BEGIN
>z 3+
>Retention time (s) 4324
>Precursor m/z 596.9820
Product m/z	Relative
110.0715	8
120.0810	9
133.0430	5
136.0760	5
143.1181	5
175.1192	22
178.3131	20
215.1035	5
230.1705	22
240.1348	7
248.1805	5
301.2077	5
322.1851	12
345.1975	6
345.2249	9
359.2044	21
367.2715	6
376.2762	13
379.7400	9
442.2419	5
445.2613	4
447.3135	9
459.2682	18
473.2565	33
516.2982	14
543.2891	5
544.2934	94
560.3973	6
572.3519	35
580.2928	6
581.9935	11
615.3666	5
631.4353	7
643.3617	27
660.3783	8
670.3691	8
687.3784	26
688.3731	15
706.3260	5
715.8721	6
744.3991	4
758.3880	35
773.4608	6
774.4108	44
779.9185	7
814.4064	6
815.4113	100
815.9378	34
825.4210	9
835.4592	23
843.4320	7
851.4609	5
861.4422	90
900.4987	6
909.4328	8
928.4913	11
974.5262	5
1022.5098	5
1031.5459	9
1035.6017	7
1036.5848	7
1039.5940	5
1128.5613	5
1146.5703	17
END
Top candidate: [TMT6plex]-DQAVDGLSSDLNGIR
Reliability: very strong, 99%
PTMs: a TMT 6/10/11-plex tag on the N-terminus; Elemental formula: C71[13C]4H126N21[15N]O28; Theoretical neutral mass: 1787.9216 Da; Bond coverage: 13 of 14; Observed mass: 1787.924 Da
Peak annotations: 175.1192 [y1] | 215.1035 [VD internal] | 230.1705 [tag ion] | 345.1975 [b1] | 345.2249 [y3] | 442.2419 [y4-NH3] | 445.2613 [a2] | 459.2682 [y4] | 473.2565 [b2] | 516.2982 [a3] | 544.2934 [b3] | 572.3519 [y5] | 615.3666 [a4] | 643.3617 [b4] | 687.3784 [y6] | 758.3880 [b5] | 774.4108 [y7] | 815.4113 [b6] | 843.4320 [y8-H2O] | 861.4422 [y8] | 900.4987 [a7] | 928.4913 [b7] | 974.5262 [y9] | 1031.5459 [y10] | 1128.5613 [y11-H2O] | 1146.5703 [y11]

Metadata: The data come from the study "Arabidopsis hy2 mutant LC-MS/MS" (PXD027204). The sample was prepared from Arabidopsis thaliana. Sample conditions: strain: Col-4; material: seedlings; genotype: wild type; medium: half-strength Murashige and Skoog, 1% sucrose, agar; fraction: 5. The sample was digested using trypsin. Mass spectrometer Orbitrap Fusion Lumos, fragmentation HCD.